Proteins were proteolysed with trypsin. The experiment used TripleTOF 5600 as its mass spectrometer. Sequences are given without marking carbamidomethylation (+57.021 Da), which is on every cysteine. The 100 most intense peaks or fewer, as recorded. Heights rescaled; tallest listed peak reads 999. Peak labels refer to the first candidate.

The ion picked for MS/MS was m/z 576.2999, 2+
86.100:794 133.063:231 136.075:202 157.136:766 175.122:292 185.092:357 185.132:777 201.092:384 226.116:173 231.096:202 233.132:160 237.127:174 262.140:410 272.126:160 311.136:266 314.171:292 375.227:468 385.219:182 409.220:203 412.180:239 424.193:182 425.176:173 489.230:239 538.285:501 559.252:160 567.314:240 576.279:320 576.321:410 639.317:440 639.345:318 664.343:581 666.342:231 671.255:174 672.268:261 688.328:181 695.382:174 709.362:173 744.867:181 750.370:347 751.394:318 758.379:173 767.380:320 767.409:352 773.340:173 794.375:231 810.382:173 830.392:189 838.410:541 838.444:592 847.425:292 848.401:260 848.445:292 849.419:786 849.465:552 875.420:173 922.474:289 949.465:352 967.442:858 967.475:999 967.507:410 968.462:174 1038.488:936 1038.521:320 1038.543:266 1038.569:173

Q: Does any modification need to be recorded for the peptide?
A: The answer is no.

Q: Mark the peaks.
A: y2 = 262.140, y3 = 375.227, y4 = 538.285, y5 = 639.345, y6 = 767.380, y7 = 838.444, y8 = 967.475, y9 = 1038.521, b2 = 185.132, b3 = 314.171, y6-NH3 = 750.370, y8-H2O = 949.465, a2 = 157.136, internal-AEA = 272.126, imm(Y) = 136.075

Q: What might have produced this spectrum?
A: {"LAEAQTYLDK": "99%"}

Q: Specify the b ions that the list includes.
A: b2 and b3.

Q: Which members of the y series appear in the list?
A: y2, y3, y4, y5, y6, y7, y8 and y9.

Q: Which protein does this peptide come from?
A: Antiviral innate immune response effector IFIT1 (IFIT1, P09914), residues 111 to 120; number of other genes with the same peptide: 1.